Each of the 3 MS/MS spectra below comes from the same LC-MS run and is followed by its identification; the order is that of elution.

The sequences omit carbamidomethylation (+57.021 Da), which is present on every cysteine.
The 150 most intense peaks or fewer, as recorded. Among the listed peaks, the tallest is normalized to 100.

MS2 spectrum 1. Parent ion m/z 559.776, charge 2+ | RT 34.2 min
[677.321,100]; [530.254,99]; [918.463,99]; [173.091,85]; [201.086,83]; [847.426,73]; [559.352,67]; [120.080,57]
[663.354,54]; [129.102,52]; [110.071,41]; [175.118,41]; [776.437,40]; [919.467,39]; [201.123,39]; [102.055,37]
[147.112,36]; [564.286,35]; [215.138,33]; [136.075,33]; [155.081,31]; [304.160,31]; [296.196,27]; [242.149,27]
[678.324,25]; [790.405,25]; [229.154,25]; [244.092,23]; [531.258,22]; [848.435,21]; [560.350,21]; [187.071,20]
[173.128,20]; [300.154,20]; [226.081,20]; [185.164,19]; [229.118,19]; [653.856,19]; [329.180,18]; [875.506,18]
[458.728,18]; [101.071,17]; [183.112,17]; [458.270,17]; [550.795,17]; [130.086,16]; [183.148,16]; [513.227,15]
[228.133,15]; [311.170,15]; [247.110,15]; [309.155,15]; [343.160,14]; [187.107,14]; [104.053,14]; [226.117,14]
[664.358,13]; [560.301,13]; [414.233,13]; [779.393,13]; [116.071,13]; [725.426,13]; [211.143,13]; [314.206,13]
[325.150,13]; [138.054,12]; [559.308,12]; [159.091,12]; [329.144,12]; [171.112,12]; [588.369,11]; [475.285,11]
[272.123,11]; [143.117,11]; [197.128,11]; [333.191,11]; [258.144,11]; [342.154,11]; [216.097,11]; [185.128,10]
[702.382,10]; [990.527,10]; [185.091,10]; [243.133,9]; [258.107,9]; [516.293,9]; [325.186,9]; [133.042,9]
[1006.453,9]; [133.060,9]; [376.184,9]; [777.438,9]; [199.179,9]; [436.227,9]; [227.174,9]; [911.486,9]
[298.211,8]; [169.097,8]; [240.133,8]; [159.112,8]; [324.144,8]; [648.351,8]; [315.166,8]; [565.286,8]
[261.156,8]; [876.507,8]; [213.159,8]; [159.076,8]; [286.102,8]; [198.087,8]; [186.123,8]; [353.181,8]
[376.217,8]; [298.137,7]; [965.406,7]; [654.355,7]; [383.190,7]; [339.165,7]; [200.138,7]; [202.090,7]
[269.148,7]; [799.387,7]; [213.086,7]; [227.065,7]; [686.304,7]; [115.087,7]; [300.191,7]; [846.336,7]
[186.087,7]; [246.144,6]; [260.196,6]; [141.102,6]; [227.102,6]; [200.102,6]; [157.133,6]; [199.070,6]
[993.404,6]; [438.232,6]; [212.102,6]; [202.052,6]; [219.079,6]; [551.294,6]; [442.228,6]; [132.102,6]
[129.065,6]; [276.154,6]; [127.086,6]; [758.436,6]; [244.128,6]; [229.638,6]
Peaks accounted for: 175.118 [y1+] | 304.160 [y2+] | 530.254 [y4+] | 677.321 [y5+] | 339.165 [y5++] | 790.405 [y6+] | 847.426 [y7+] | 918.463 [y8+] | 201.086 [b2+] | 272.123 [b3+] | 329.144 [b4+] | 442.228 [b5+] | 513.227 [y4-NH3+] | 173.091 [a2+] | 244.128 [a3+] | 414.233 [a5+] | 242.149 [int AGL] | 258.107 [int EAG] | 102.055 [immonium E] | 120.080 [immonium F] | 202.090 [b2+ isotope] | 531.258 [y4+ isotope] | 678.324 [y5+ isotope] | 848.435 [y7+ isotope] | 919.467 [y8+ isotope]
Leading candidate: AEAGLFPEER (secure, 99%)

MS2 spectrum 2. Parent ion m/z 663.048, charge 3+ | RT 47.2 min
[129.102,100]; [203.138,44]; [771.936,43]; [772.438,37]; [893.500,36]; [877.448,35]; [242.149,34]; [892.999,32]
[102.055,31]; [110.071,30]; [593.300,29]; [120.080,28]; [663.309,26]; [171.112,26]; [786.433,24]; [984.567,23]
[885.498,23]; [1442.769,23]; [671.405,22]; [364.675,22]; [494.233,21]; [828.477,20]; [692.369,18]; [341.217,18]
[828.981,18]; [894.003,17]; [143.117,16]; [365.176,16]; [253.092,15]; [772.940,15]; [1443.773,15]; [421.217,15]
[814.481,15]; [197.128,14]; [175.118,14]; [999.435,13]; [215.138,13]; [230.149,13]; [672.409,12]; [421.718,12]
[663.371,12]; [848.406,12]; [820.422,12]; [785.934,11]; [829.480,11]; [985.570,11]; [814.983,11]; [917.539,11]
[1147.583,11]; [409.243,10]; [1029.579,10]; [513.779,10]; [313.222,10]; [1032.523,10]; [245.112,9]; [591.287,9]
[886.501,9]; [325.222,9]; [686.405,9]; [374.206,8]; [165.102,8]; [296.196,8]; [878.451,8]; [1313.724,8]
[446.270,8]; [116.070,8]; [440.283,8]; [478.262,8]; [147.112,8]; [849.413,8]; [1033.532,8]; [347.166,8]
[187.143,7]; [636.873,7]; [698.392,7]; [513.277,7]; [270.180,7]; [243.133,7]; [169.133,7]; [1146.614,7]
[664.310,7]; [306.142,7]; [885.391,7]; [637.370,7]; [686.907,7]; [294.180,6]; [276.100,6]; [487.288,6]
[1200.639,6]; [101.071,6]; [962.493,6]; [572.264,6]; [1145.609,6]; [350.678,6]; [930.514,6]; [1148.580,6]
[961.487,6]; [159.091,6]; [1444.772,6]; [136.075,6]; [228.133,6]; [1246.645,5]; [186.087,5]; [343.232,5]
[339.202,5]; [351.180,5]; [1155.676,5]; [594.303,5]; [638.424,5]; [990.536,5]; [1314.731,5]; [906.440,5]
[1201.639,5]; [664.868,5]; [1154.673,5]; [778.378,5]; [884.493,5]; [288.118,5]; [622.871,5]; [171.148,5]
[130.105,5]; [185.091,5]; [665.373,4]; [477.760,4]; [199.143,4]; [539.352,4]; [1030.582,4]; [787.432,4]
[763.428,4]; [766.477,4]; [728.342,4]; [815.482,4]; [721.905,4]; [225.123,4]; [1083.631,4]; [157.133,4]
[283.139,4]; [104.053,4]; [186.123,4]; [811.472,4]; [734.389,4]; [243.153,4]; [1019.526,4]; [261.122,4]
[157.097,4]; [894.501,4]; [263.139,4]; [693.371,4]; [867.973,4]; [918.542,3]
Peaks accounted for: 203.138 [y2+] | 786.433 [y9+] | 215.138 [b2+] | 343.232 [b3+] | 440.283 [b4+] | 539.352 [b5+] | 270.180 [b5++] | 638.424 [b6+] | 766.477 [b8+] | 636.873 [b13++] | 686.405 [b14++] | 771.936 [b17++] | 828.477 [b18++] | 892.999 [b19++] | 962.493 [y11-H2O+] | 197.128 [b2-H2O+] | 325.222 [b3-H2O+] | 763.428 [b17-NH3++] | 884.493 [b19-NH3++] | 187.143 [a2+] | 228.133 [int VGA] | 242.149 [int GAI] | 296.196 [int PVV] | 341.217 [int VGAI] | 101.071 [immonium Q] | 102.055 [immonium E] | 110.071 [immonium H] | 243.153 [int GAI isotope] | 637.370 [b13++ isotope] | 686.907 [b14++ isotope] | 772.438 [b17++ isotope] | 772.940 [b17++ 2nd isotope] | 787.432 [y9+ isotope] | 828.981 [b18++ isotope] | 829.480 [b18++ 2nd isotope] | 893.500 [b19++ isotope] | 894.003 [b19++ 2nd isotope] | 894.501 [b19++ 3rd isotope]
Leading candidate: LTKPVVGAIQGHAVGGGLELA (secure, 99%)

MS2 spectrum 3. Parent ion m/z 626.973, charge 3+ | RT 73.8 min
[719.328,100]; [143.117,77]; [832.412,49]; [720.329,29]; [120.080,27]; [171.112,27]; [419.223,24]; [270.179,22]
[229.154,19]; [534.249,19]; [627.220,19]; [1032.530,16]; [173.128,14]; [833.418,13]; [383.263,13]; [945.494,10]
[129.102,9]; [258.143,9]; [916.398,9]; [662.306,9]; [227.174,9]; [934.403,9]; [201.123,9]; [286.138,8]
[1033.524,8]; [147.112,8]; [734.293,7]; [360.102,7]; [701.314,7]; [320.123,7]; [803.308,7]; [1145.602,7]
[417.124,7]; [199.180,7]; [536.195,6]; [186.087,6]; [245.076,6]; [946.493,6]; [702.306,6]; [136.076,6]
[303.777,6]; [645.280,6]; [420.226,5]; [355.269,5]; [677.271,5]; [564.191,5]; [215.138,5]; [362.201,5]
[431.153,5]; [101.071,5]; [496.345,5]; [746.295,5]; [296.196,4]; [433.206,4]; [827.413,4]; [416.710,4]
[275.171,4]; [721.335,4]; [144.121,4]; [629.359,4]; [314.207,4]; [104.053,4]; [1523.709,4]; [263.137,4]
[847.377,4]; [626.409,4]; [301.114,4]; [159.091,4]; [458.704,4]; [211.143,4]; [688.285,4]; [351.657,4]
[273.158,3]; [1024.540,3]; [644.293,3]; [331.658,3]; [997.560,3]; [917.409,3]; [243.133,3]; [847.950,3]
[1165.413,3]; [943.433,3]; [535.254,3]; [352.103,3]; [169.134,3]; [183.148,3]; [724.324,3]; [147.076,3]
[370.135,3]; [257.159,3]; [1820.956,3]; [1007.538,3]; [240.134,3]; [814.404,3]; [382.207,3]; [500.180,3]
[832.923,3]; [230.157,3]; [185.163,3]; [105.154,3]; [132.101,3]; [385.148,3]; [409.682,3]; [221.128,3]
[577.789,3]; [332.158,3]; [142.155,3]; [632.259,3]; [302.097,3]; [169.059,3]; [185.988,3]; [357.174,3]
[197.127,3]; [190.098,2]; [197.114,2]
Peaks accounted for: 147.112 [y1+] | 275.171 [y2+] | 362.201 [y3+] | 419.223 [y4+] | 534.249 [y5+] | 662.306 [y6+] | 331.658 [y6++] | 719.328 [y7+] | 832.412 [y8+] | 416.710 [y8++] | 945.494 [y9+] | 1032.530 [y10+] | 1145.602 [y11+] | 171.112 [b2+] | 286.138 [b3+] | 734.293 [b7+] | 847.377 [b8+] | 934.403 [b9+] | 129.102 [y1-H2O+] | 257.159 [y2-H2O+] | 644.293 [y6-H2O+] | 645.280 [y6-NH3+] | 701.314 [y7-H2O+] | 702.306 [y7-NH3+] | 351.657 [y7-NH3++] | 814.404 [y8-H2O+] | 916.398 [b9-H2O+] | 143.117 [a2+] | 258.143 [a3+] | 173.128 [int LS-CO] | 186.087 [int GQ] | 199.180 [int LL-CO] | 201.123 [int LS] | 227.174 [int LL] | 245.076 [int DE] | 296.196 [int LSL-H2O] | 301.114 [int GQD] | 302.097 [int EDG] | 314.207 [int LSL] | 320.123 [int DGF] | 360.102 [int DED] | 417.124 [int DEDG] | 433.206 [int DGFL] | 101.071 [immonium Q] | 120.080 [immonium F] | 144.121 [a2+ isotope] | 332.158 [y6++ isotope] | 420.226 [y4+ isotope] | 535.254 [y5+ isotope] | 720.329 [y7+ isotope] | 721.335 [y7+ 2nd isotope] | 833.418 [y8+ isotope] | 917.409 [b9-H2O+ isotope] | 946.493 [y9+ isotope]
Leading candidate: GIDEDGFLSLLGQDGSQK (secure, 99%)

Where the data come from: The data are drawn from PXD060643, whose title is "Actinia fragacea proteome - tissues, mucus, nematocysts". The sample was obtained from Actinia fragacea. Conditions of this sample: extract: SDT buffer protein extract, trypsin digest. The protease here was trypsin. Instrument: Q Exactive HF, HCD.